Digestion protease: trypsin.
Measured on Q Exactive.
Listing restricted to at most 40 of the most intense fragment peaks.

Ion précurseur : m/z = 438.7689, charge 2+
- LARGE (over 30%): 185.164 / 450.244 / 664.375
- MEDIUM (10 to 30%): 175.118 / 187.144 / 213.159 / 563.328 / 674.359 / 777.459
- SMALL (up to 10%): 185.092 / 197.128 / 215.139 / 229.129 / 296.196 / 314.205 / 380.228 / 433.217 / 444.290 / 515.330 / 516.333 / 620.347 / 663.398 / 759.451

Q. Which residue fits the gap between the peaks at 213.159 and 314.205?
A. Taking the difference yields 101.046, in agreement with threonine (T), residue mass 101.048.

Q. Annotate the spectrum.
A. y1 = 175.118; y4 = 450.244; y5 = 563.328; y6 = 664.375; y7 = 777.459; b2 = 213.159; b3 = 314.205; y2-17 = 229.129; y4-17 = 433.217; y7-18 = 759.451; y7-18(2+) = 380.228; b3-18 = 296.196; a2 = 185.164; int(LT-28) = 187.144; int(LT-18) = 197.128; int(LT) = 215.139

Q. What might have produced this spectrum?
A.
  VLTLGFAR: confident, 99%

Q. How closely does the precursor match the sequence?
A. The m/z should be 438.7687 in theory, so the error is +0.4 ppm.

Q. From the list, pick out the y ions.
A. y1, y4, y5, y6 and y7.